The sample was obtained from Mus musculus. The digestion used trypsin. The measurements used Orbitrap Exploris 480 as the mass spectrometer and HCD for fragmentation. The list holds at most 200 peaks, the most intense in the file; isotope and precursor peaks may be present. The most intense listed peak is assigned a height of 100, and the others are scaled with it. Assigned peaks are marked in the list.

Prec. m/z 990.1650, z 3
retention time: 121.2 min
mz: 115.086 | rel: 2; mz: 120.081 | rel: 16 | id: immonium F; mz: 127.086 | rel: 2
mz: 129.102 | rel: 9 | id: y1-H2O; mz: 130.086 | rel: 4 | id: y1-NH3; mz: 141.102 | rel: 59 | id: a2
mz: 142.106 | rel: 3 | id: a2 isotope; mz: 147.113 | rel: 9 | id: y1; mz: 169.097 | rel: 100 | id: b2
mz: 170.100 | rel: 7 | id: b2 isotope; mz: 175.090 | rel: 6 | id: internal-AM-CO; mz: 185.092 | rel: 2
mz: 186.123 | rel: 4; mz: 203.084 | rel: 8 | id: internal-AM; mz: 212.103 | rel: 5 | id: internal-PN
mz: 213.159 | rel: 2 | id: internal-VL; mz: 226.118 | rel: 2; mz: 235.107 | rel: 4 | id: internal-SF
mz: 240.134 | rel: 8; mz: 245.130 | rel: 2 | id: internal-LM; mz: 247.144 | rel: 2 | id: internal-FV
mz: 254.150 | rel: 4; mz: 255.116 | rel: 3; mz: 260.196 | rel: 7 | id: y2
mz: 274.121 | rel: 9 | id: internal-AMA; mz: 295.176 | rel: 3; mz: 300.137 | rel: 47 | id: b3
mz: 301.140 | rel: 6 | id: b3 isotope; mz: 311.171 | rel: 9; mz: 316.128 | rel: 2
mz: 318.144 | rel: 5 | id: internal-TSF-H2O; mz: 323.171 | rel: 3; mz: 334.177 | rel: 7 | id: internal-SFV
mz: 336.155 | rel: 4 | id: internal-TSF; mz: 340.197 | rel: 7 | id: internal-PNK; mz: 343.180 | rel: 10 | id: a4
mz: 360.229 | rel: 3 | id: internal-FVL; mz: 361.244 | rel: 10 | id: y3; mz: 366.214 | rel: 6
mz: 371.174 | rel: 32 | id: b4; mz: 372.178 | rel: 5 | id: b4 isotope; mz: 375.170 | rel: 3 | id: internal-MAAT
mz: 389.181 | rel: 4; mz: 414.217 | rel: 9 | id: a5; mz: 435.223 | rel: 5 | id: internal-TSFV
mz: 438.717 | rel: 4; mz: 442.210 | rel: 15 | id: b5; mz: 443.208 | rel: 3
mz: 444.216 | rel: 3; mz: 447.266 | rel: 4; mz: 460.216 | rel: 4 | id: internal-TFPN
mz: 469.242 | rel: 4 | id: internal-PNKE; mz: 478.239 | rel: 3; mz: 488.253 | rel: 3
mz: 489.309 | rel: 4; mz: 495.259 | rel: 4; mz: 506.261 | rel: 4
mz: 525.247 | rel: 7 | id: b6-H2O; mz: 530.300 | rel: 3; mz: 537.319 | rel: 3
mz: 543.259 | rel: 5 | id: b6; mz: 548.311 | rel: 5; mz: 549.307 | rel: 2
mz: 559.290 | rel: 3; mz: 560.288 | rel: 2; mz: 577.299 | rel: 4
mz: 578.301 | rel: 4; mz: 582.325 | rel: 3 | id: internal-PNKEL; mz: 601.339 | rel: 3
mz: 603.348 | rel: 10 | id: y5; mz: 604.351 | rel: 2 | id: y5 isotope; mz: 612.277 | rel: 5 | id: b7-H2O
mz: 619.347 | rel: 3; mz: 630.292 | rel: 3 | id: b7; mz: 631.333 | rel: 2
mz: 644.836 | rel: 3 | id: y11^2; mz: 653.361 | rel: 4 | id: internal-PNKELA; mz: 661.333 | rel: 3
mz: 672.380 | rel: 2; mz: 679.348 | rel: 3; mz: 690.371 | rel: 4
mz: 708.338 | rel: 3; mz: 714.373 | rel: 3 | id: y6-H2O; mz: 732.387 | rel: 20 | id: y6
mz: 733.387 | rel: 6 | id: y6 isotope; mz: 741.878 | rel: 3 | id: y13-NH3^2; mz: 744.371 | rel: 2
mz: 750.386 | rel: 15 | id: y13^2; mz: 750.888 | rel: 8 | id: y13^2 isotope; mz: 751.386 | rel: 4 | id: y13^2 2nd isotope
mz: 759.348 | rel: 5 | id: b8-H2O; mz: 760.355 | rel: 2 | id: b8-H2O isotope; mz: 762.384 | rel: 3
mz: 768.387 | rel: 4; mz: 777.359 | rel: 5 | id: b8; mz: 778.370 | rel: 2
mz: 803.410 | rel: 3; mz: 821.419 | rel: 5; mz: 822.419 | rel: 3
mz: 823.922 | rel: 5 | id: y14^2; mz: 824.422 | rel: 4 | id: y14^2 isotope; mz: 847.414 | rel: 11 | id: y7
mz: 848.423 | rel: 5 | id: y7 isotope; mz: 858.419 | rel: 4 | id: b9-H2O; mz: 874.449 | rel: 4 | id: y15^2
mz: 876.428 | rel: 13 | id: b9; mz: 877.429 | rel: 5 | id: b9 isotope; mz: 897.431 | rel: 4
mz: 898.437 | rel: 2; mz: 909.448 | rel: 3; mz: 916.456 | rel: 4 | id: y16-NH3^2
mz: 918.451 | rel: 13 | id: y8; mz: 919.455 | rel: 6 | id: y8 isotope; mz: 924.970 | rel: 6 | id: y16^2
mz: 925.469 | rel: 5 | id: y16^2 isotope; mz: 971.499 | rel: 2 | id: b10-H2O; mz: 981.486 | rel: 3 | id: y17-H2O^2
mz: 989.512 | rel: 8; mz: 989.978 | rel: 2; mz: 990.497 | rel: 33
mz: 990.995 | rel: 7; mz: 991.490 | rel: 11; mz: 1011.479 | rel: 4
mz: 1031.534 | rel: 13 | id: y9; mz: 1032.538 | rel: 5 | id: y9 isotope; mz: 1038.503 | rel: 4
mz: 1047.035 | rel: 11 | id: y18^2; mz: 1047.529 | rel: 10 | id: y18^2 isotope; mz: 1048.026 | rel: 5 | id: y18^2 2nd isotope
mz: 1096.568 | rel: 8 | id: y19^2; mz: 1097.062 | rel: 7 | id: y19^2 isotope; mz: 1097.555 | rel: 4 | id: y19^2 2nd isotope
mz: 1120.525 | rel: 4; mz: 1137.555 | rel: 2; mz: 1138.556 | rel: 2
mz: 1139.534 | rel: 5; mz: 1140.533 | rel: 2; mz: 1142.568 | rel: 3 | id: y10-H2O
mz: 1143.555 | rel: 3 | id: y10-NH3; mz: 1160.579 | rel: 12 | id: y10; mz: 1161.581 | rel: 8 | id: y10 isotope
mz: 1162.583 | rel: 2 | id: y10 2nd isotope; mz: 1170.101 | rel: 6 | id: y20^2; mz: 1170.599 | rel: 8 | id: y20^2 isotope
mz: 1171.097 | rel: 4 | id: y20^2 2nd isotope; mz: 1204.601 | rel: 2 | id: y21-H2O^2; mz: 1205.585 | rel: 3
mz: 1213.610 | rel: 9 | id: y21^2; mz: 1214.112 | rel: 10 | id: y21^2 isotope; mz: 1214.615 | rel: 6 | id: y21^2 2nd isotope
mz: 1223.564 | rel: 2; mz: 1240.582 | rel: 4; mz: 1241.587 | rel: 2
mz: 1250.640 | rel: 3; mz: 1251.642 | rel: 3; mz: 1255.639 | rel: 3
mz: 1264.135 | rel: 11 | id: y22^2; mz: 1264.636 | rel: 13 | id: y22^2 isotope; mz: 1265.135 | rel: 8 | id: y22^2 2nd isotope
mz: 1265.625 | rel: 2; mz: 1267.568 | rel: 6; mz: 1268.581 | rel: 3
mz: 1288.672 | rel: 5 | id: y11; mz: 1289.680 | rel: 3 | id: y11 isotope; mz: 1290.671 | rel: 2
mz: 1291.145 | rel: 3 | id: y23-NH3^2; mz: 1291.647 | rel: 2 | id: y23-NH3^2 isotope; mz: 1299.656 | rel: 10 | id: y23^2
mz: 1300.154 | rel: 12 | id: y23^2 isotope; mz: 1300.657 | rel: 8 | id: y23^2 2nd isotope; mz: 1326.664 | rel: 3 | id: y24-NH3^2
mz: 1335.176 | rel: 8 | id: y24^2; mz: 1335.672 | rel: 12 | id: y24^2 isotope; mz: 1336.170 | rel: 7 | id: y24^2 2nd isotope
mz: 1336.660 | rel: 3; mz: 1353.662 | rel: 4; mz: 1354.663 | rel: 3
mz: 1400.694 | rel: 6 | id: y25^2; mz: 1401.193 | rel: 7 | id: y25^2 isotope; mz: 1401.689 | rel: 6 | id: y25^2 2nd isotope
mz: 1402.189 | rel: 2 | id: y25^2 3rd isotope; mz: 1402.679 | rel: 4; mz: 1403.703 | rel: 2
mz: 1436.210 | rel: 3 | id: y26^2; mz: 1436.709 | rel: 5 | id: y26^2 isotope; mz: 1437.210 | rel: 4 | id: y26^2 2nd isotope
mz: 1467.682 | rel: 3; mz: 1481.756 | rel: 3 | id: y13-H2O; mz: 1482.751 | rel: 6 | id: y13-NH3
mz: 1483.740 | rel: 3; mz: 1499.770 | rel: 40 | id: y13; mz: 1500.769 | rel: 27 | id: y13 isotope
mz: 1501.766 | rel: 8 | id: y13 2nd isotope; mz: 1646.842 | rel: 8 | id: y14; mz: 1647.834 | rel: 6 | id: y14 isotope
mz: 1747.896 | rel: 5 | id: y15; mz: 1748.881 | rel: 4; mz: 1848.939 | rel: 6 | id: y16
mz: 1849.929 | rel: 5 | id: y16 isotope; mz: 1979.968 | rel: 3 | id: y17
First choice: PAMAATSFVLMTTFPNKELADENQTLK
Conf.: 99%
PTMs: none | Chemical formula: C131H210N32O42S2 | Calculated mass: 2967.4722 Da | Intensity explained: 77% | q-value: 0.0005 | Organism: Mus musculus | Residues whose order the peaks leave open: P15-N16, N23-Q24